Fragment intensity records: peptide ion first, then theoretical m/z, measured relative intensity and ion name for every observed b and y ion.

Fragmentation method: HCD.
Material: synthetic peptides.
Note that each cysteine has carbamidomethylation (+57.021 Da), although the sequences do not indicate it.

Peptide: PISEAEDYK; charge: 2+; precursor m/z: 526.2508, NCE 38
147.113, 43.7 [y1]
211.144, 33.3 [b2]
298.176, 11.7 [b3]
310.176, 98.8 [y2]
425.203, 32.8 [y3]
427.219, 8.8 [b4]
498.256, 6.2 [b5]
554.246, 14.3 [y4]
625.283, 28.3 [y5]
742.325, 7.8 [b7]
754.325, 9.4 [y6]
841.357, 100.0 [y7]
954.441, 30.7 [y8]

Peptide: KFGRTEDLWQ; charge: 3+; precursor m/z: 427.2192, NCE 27
147.076, 87.1 [y1]
276.171, 0.8 [b2]
333.156, 4.8 [y2]
360.195, 1.8 [b6++]
417.709, 52.9 [b7++]
474.251, 100.0 [b8++]
567.291, 73.3 [b9++]
719.383, 2.1 [b6]
834.410, 14.5 [b7]
947.495, 23.9 [b8]

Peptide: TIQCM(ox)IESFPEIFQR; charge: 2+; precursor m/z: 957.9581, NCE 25
175.119, 6.4 [y1]
215.139, 7.0 [b2]
303.178, 11.2 [y2]
343.198, 10.6 [b3]
450.246, 36.5 [y3]
503.228, 5.4 [b4]
563.330, 8.2 [y4]
650.264, 10.4 [b5]
692.373, 2.9 [y5]
706.848, 0.8 [y11++]
763.348, 10.4 [b6]
786.863, 16.4 [y12++]
789.425, 100.0 [y6]
850.892, 45.5 [y13++]
892.390, 9.0 [b7]
907.434, 1.7 [y14++]
936.494, 26.5 [y7]
979.422, 7.1 [b8]
1023.526, 38.9 [y8]
1126.491, 9.0 [b9]
1152.568, 47.9 [y9]
1265.652, 21.6 [y10]
1352.586, 1.8 [b11]
1412.688, 11.8 [y11]
1465.670, 4.2 [b12]
1572.719, 15.8 [y12]
1612.739, 0.6 [b13]
1700.777, 3.6 [y13]
1740.797, 0.7 [b14]

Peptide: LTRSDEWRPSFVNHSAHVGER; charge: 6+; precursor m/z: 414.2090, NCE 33
175.119, 24.8 [y1]
186.124, 0.7 [b3++]
215.139, 1.9 [b2]
230.629, 5.3 [y4++]
298.151, 7.7 [y8+++]
299.159, 16.6 [y5++]
304.162, 6.1 [y2]
334.677, 4.1 [y6++]
336.165, 1.2 [y9+++]
361.183, 100.0 [y3]
369.188, 0.8 [y10+++]
378.193, 10.9 [y7++]
446.723, 13.5 [y8++]
447.222, 5.6 [y12+++]
460.251, 37.0 [y4]
479.573, 1.5 [y13+++]
503.744, 8.2 [y9++]
553.279, 2.9 [y10++]
573.299, 2.6 [b5]
575.953, 1.4 [b14+++]
593.633, 1.1 [y15+++]
597.310, 11.4 [y5]
614.807, 2.5 [b10++]
636.647, 1.2 [y16+++]
668.347, 14.1 [y6]
670.329, 2.7 [y12++]
688.341, 3.2 [b11++]
702.342, 1.7 [b6]
755.379, 17.2 [y7]
794.897, 2.1 [b13++]

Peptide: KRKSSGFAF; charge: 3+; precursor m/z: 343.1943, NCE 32
166.086, 100.0 [y1]
237.123, 4.8 [y2]
285.203, 3.6 [b2]
294.185, 2.2 [b5++]
322.696, 9.9 [b6++]
396.230, 21.3 [b7++]
413.298, 3.1 [b3]
431.748, 8.7 [b8++]
500.330, 2.4 [b4]
587.362, 5.0 [b5]
644.384, 18.5 [b6]
791.452, 6.0 [b7]

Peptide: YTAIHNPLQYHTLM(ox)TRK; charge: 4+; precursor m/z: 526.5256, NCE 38
147.113, 22.0 [y1]
265.118, 48.7 [b2]
293.653, 9.1 [b5++]
303.214, 9.7 [y2]
336.155, 12.2 [b3]
350.674, 8.2 [b6++]
404.262, 21.2 [y3]
436.236, 49.1 [y10+++]
449.239, 4.7 [b4]
451.747, 35.6 [y7++]
533.279, 23.2 [y8++]
551.297, 29.4 [y4]
552.288, 57.0 [y13+++]
586.298, 19.1 [b5]
589.982, 9.8 [y14+++]
597.308, 37.0 [y9++]
613.661, 6.5 [y15+++]
647.344, 17.3 [y16+++]
653.850, 22.3 [y10++]
664.381, 50.3 [y5]
700.341, 19.9 [b6]
702.377, 100.0 [y11++]
759.398, 55.7 [y12++]
765.429, 98.7 [y6]
797.394, 4.4 [b7]
827.928, 19.4 [y13++]
884.470, 10.9 [y14++]
902.488, 49.6 [y7]
1038.537, 13.0 [b9]
1065.551, 34.9 [y8]
1193.609, 20.2 [y9]
1306.694, 4.3 [y10]
1403.746, 12.2 [y11]

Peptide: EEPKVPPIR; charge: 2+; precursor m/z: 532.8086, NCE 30
175.119, 23.7 [y1]
259.092, 3.8 [b2]
288.203, 13.3 [y2]
355.240, 2.1 [y6++]
385.256, 2.2 [y3]
403.766, 79.7 [y7++]
468.287, 2.5 [y8++]
482.309, 100.0 [y4]
581.377, 32.8 [y5]
583.309, 8.1 [b5]
709.472, 7.5 [y6]
806.525, 20.2 [y7]

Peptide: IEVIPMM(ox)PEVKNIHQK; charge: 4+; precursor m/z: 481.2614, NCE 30
147.113, 34.7 [y1]
243.134, 78.4 [b2]
275.171, 12.7 [y2]
342.202, 49.1 [b3]
364.877, 9.9 [y9+++]
412.230, 15.4 [y3]
433.764, 17.1 [y7++]
455.286, 25.9 [b4]
489.920, 58.8 [y12+++]
498.285, 3.2 [y8++]
527.614, 3.3 [y13+++]
546.812, 100.0 [y9++]
552.339, 20.7 [b5]
620.329, 34.7 [y10++]
639.357, 19.6 [y5]
683.380, 21.9 [b6]
685.850, 15.1 [y11++]
734.376, 70.4 [y12++]
755.904, 3.8 [b13++]
767.452, 12.3 [y6]
790.918, 4.7 [y13++]
866.521, 14.9 [y7]
1092.616, 20.8 [y9]

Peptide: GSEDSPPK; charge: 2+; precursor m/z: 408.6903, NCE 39
145.061, 18.4 [b2]
147.113, 53.1 [y1]
244.166, 83.2 [y2]
341.218, 100.0 [y3]
428.250, 34.0 [y4]
543.277, 11.8 [y5]
672.320, 11.5 [y6]

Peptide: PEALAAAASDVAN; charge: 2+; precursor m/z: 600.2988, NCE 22
133.061, 100.0 [y1]
204.098, 70.4 [y2]
298.140, 8.5 [b3]
303.166, 5.6 [y3]
411.224, 22.3 [b4]
482.261, 17.4 [b5]
505.225, 26.0 [y5]
553.298, 42.5 [b6]
576.262, 24.8 [y6]
624.335, 46.5 [b7]
647.299, 17.0 [y7]
695.372, 32.3 [b8]
718.337, 6.5 [y8]
782.404, 7.2 [b9]
897.431, 59.5 [b10]
996.500, 46.7 [b11]
1067.537, 40.1 [b12]